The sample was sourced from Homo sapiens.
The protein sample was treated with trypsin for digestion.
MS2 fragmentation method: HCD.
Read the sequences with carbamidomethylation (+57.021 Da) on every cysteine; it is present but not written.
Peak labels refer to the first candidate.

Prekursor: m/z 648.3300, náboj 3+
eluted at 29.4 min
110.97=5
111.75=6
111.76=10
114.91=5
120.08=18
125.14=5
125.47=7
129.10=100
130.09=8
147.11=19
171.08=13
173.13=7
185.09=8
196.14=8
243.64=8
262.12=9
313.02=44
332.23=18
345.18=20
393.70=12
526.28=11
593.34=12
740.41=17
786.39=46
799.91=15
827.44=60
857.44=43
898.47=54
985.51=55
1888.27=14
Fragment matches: [(129.10, "y1-H2O"), (827.44, "y7"), (985.51, "y9"), (898.47, "y8"), (786.39, "b8"), (857.44, "b9"), (345.18, "b3"), (147.11, "y1"), (120.08, "imm(F)"), (332.23, "y3"), (740.41, "y6"), (799.91, "y16++"), (393.70, "b8++"), (593.34, "y5"), (262.12, "int(FN)"), (130.09, "y1-NH3"), (185.09, "int(PS)")]
ID: KTDPSSLGATSASFNFGKK
ID confidence: 0.99
Modified residues: none
Elemental formula: C85H135N23O29
Intensity explained: 78%
Protein match: Nuclear pore complex protein Nup50 (NUP50, Q9UKX7)
Location: 258-276
Taxon: Homo sapiens